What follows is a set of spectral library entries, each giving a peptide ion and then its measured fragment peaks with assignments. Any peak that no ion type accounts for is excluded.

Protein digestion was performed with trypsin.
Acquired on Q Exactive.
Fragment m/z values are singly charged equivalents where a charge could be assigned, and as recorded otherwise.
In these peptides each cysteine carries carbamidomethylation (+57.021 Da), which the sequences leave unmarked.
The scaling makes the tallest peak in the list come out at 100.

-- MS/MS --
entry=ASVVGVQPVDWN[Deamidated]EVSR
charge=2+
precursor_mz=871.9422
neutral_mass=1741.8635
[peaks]
1102.512|100 (y9+)
240.134|74 (b3-H2O+)
159.091|57 (W immonium)
258.144|34 (b3+)
175.119|33 (y1+)
325.186|29 (internal VQP)
791.360|20 (y6+)
1386.644|19 (y12+)
1213.537|18 (y10-NH3+)
424.254|15 (internal VQPV)
490.258|15 (y4+)
329.217|12 (a4+)
159.077|12 (b2+)
101.071|12 (Q immonium)
1005.455|12 (y8+)
607.283|11 (y10-NH3++)
906.384|11 (y7+)
396.222|9 (b5-H2O+)
414.236|9 (b5+)
384.220|7 (internal VGVQ)
357.214|6 (b4+)
605.284|6 (y5+)
Confidence: 99%